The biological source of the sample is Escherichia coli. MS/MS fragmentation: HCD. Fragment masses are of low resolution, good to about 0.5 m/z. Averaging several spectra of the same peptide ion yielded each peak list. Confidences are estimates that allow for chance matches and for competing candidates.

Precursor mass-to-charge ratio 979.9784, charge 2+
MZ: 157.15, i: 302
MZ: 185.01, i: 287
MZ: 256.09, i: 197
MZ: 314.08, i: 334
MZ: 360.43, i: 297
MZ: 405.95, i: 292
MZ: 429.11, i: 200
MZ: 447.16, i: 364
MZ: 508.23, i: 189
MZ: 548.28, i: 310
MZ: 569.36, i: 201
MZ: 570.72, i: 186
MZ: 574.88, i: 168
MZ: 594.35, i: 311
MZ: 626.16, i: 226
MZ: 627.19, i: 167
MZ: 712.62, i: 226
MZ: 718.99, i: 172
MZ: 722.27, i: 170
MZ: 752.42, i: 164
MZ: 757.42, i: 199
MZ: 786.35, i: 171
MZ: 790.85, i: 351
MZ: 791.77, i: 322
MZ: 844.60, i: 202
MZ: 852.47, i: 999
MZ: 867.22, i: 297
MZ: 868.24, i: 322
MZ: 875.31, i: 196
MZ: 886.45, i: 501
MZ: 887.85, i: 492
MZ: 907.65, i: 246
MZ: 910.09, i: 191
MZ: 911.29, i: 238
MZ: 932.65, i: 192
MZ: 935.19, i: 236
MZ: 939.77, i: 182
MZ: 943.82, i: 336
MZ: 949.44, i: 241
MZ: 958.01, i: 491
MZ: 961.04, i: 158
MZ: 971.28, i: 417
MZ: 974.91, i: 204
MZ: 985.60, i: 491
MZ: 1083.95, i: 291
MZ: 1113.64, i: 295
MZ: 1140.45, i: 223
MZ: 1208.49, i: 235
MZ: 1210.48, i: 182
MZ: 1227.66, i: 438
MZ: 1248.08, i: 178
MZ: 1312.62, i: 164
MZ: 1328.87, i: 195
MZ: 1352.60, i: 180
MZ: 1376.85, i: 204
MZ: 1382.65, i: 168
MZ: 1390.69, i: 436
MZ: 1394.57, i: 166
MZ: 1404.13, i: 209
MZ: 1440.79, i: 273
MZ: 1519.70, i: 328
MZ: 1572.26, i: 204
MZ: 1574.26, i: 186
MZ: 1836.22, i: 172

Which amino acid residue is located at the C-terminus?
Lysine, written K.

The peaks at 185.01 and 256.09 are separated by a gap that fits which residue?
The distance between the peaks is 71.08, which fits the residue mass of alanine (A), 71.04.

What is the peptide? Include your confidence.
LAAPSEYNQVEYFSNVK
ID confidence: high

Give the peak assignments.
852.47,y14++
886.45,y7
887.85,y15++
985.60,y8
1227.66,y10
1390.69,y11
971.28,parent-H2O++
447.16,y4
1519.70,y12
594.35,y5
548.28,y9-H2O++
157.15,a2
360.43,y3
1113.64,y9
185.01,b2
569.36,b6
757.42,y6
256.09,b3

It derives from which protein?
Cytochrome bo(3) ubiquinol oxidase subunit 2 (cyoA, P0ABJ1), residues 254 to 270.

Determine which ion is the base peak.
m/z 852.47 is due to y14++, that is, the last 14 residues (PSEYNQVEYFSNVK), charge 2+.

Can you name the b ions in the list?
b2, b3 and b6.

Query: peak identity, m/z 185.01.
Ion: b2. m/z: 185.01. Corresponds to the first 2 residues (LA), charge 1+.